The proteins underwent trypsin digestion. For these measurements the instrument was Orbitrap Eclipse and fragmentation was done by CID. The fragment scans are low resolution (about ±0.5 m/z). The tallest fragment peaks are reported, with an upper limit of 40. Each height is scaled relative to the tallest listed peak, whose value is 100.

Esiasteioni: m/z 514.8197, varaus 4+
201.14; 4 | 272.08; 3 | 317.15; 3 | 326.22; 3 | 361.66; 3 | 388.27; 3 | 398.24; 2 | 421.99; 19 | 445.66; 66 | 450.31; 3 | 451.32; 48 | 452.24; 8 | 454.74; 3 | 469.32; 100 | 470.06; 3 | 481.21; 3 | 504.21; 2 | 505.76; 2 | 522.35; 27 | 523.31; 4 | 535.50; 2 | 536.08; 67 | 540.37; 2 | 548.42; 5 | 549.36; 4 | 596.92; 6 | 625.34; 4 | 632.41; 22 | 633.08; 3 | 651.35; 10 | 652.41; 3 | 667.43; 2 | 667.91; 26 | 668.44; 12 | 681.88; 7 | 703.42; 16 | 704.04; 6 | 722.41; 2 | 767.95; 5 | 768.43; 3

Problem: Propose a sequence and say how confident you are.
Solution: (+304.21)-K(+304.21)QDVLAAAEAK(+304.21)
Confidence in the match: very high
Other possibilities: nothing close

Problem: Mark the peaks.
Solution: 451.32 is y1, 522.35 is y2, 651.35 is y3, 722.41 is y4, 632.41 is b6 2+, 667.91 is b7 2+, 703.42 is b8 2+, 767.95 is b9 2+, 452.24 is y1 isotope, 523.31 is y2 isotope, 652.41 is y3 isotope

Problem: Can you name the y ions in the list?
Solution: y1, y2, y3 and y4.

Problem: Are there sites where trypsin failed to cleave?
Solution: Yes, 1: after K1.

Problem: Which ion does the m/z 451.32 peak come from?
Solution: Peak at m/z 451.32, assigned y1: the last residue (K), charge 1+.

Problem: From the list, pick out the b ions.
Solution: b6, b7, b8 and b9.